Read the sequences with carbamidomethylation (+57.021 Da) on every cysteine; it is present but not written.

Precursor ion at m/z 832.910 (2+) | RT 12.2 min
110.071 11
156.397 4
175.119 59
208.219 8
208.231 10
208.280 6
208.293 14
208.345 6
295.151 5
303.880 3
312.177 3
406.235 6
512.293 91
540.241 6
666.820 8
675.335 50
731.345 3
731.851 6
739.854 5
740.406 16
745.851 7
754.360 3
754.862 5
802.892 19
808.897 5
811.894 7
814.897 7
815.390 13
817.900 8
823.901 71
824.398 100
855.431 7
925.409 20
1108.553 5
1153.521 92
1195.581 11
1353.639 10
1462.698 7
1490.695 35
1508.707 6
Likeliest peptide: VSEHSGGRDLDSLHR (secure)
Theoretical neutral mass: 1663.8026 Da
Bonds covered: 8 of 14
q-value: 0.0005
Species: Homo sapiens
Observed mass: 1663.805 Da
Residues whose order the peaks leave open: V1-S2, H4-S5, G6-R8, L10-D11, S12-L13
Annotated peaks:
110.071 11 immonium H
156.397 4 unknown
175.119 59 y1
208.219 8 unknown
208.231 10 unknown
208.280 6 unknown
208.293 14 unknown
208.345 6 unknown
295.151 5 y2-NH3
303.880 3 unknown
312.177 3 y2
406.235 6 unknown
512.293 91 y4
540.241 6 b5
666.820 8 y12-NH3²⁺
675.335 50 y12²⁺
731.345 3 y13-NH3²⁺
731.851 6 y13-NH3²⁺ 13C
739.854 5 y13²⁺
740.406 16 y6
745.851 7 b14²⁺
754.360 3 unknown
754.862 5 unknown
802.892 19 unknown
808.897 5 unknown
811.894 7 unknown
814.897 7 unknown
815.390 13 unknown
817.900 8 unknown
823.901 71 prec-H2O²⁺
824.398 100 prec-NH3²⁺
855.431 7 y7
925.409 20 b9
1108.553 5 y10-NH3
1153.521 92 b11
1195.581 11 y11-NH3
1353.639 10 b13
1462.698 7 a14
1490.695 35 b14
1508.707 6 unknown

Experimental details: Species of origin: Homo sapiens. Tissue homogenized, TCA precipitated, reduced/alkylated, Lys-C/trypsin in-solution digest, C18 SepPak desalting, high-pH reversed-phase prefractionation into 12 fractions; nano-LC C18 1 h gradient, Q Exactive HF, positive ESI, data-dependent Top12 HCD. Conditions of this sample: material: right atrium biopsy; clinical group: mitral valve regurgitation; fraction: 7. Proteins were digested with trypsin. The technique used to fragment the peptides was HCD.